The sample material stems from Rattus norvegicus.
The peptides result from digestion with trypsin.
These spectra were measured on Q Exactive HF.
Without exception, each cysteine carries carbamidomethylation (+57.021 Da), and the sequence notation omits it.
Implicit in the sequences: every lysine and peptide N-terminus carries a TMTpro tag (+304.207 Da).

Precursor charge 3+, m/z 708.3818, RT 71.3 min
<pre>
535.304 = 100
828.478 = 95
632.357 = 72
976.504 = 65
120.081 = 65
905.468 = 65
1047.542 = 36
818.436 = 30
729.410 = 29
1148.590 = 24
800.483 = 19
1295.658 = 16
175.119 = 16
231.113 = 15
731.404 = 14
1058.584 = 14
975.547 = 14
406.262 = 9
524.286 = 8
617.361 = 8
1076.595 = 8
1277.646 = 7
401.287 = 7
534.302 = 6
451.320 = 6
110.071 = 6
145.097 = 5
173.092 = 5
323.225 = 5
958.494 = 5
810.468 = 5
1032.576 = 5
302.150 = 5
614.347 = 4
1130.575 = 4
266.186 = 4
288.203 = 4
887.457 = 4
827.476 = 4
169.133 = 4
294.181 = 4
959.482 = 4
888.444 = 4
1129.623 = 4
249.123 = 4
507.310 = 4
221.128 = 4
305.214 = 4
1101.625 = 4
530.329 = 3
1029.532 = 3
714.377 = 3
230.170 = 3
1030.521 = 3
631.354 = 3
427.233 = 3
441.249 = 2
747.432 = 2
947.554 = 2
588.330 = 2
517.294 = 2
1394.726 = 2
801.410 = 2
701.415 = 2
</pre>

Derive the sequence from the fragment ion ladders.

The precursor ion (m/z 708.3818, charge 3+) has a neutral mass of 2122.124 Da.

y ladder as read from the C-terminus, with water plus a proton (19.018) as the base:
y1 175.119: +156.101 = R
y2 288.203: +113.084 = L/I
y3 401.287: +113.084 = L/I
y4 530.329: +129.042 = E
y5 617.361: +87.032 = S
y6 731.404: +114.043 = N
y7 818.436: +87.032 = S
y8 905.468: +87.032 = S
y9 976.504: +71.036 = A
y10 1047.542: +71.038 = A
y11 1148.590: +101.048 = T
y12 1295.658: +147.068 = F
y13 1394.726: +99.068 = V
Between the last y ion and the whole peptide (MH+): 728.40 = a gap, not read here

Beginning at a proton (1.007), read the b ions from the N-terminus:
b1 406.262: +405.255 = T with the terminal +304.21
b2 535.304: +129.042 = E
b3 632.357: +97.053 = P
b4 729.410: +97.053 = P
b5 828.478: +99.068 = V
b6 975.547: +147.069 = F
b7 1076.595: +101.048 = T

Match = TEPPVFTAASSNSELIR, mass (calc.) = 2122.123 Da. The steps do not tell L from I, so the letters chosen there are not shown by the ladders.

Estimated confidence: 99%
Identified fragments:
ion	m/z
imm(F)	120.081
internal-TA-28	145.097
internal-TA	173.092
y1	175.119
internal-FT-28	221.128
internal-FT-18	231.113
internal-FT	249.123
y2	288.203
internal-PPV	294.181
whole tag	305.214
y3	401.287
b1	406.262
internal-PPVF	441.249
a2	507.310
b2-18	517.294
y4	530.329
b2	535.304
b3-18	614.347
y5	617.361
b3	632.357
a4	701.415
y6-17	714.377
b4	729.410
y6	731.404
a5	800.483
y7-17	801.410
b5-18	810.468
y7	818.436
b5	828.478
y8-18	887.457
y8-17	888.444
y8	905.468
a6	947.554
y9-18	958.494
y9-17	959.482
b6	975.547
y9	976.504
y10-18	1029.532
y10-17	1030.521
y10	1047.542
b7-18	1058.584
b7	1076.595
b8-18	1129.623
y11-18	1130.575
y11	1148.590
y12-18	1277.646
y12	1295.658
y13	1394.726